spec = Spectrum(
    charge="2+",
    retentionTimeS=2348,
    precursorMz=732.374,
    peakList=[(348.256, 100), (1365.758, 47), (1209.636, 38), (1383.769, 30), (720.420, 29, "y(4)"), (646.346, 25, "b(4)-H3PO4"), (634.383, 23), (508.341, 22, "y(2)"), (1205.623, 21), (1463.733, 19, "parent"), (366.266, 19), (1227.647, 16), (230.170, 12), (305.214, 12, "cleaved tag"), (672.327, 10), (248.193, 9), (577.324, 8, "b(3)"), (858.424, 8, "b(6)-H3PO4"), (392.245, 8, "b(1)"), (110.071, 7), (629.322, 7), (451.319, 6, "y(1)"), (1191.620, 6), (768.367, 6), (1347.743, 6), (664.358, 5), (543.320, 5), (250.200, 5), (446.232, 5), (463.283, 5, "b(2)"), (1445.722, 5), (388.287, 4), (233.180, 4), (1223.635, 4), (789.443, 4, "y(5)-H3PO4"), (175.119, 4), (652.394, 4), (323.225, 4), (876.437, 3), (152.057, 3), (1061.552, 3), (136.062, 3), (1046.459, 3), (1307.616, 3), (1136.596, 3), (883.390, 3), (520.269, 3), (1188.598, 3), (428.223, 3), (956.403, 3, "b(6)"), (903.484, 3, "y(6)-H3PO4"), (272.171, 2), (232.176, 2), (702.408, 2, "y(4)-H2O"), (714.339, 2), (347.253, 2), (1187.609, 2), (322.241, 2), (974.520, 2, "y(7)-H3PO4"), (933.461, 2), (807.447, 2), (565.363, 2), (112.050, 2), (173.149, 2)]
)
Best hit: (tmtpro)-SANS(ph)PDGK(tmtpro) [high]
PTMs: a TMTpro tag on the N-terminus, phosphorylation on S4 and a TMTpro tag on K8; Elemental formula: C46[13C]14H101N12[15N]4O23P; Calculated mass: 1462.7314 Da; Matched intensity: 25%; Organism: Rattus norvegicus; Order not fixed by the main ion series: P5-D6

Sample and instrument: Sample: Rattus norvegicus. Sample conditions: material: hippocampus; time: aged (70 weeks old at start); extract: phosphopeptide enrichment; tmt mix: ethanol gavage and water gavage rats; fraction: 5. Proteins were subjected to digestion with trypsin. Spectra were acquired on Q Exactive HF.